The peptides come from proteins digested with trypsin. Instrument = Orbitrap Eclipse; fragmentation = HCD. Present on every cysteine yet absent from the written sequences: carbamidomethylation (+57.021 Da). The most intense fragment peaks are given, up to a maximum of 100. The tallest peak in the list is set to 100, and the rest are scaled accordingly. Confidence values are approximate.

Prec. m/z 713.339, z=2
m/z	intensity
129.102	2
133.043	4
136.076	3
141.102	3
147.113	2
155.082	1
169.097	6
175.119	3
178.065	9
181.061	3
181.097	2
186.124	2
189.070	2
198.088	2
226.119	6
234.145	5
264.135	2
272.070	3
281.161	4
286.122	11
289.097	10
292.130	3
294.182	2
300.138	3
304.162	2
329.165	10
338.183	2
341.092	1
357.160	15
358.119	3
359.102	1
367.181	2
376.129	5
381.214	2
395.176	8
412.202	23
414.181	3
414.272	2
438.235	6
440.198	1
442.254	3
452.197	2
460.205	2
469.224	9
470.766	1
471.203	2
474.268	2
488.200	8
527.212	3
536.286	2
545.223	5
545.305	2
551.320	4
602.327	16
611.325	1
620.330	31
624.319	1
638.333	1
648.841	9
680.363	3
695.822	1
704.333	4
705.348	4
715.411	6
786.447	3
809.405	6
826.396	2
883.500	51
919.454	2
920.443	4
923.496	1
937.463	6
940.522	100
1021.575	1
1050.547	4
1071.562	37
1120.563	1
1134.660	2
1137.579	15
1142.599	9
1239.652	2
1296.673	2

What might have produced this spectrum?
CQSLQEELGFSK
Estimated probability: 99%
Could also be: none

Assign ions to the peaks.
129.10 -> y_1-H2O, 133.04 -> a_1, 147.11 -> y_1, 234.15 -> y_2, 272.07 -> b_2-NH3, 289.10 -> b_2, 358.12 -> b_3-H2O, 359.10 -> b_3-NH3, 376.13 -> b_3, 381.21 -> y_3, 438.24 -> y_4, 471.20 -> b_4-H2O, 551.32 -> y_5, 624.32 -> y_11-H2O^2, 680.36 -> y_6, 704.33 -> parent-H2O^2, 809.41 -> y_7, 919.45 -> y_8-H2O, 920.44 -> y_8-NH3, 937.46 -> y_8, 1050.55 -> y_9, 1120.56 -> y_10-NH3, 1137.58 -> y_10